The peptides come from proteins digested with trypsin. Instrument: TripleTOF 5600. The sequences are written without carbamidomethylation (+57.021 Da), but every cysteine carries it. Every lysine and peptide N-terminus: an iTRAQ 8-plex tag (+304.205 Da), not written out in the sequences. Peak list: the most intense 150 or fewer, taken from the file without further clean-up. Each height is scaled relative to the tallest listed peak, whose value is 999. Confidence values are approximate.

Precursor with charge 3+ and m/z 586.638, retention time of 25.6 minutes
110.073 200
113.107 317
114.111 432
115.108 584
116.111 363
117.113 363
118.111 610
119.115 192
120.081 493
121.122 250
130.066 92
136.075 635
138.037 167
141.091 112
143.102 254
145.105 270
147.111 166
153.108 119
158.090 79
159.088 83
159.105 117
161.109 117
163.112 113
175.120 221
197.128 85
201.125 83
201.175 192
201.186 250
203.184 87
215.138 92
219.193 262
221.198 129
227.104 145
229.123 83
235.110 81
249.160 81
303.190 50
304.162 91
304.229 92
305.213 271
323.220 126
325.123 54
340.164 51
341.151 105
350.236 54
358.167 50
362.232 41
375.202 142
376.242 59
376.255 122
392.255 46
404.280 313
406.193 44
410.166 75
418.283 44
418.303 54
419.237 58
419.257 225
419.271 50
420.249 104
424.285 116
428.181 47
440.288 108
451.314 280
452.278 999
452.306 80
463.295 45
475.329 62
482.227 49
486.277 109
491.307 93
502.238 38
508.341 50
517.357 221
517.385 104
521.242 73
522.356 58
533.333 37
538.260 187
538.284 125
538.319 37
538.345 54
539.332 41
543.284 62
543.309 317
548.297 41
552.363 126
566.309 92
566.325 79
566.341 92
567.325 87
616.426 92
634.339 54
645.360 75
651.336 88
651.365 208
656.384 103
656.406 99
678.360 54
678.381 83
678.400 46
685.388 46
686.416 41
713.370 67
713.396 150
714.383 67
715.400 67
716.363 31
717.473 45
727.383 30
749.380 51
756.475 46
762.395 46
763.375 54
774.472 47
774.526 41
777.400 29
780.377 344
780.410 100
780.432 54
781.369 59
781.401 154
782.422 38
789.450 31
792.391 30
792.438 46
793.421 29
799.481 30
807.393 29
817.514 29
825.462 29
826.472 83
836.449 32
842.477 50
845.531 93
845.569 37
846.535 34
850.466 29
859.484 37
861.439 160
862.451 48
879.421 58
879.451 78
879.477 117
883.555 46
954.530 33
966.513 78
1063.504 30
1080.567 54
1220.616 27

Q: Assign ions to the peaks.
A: reporter (113.107), reporter (114.111), reporter (115.108), reporter (116.111), reporter (117.113), reporter (118.111), reporter (119.115), reporter (121.122), immonium Y (136.075), y1-NH3+ (158.090), y1+ (175.120), y2+ (304.162), tag ion (305.213), y3-NH3+ (358.167), y3+ (375.202), a1+ (424.285), b1+ (452.278), y4-NH3+ (521.242), y4+ (538.260), y5+ (651.336), b3+ (678.381), y6-NH3+ (763.375), y6+ (780.377), b5-H2O+ (861.439), b5+ (879.451), y9-NH3+ (1063.504)

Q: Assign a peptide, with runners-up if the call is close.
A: {"FPENSVELYAER": "99%"}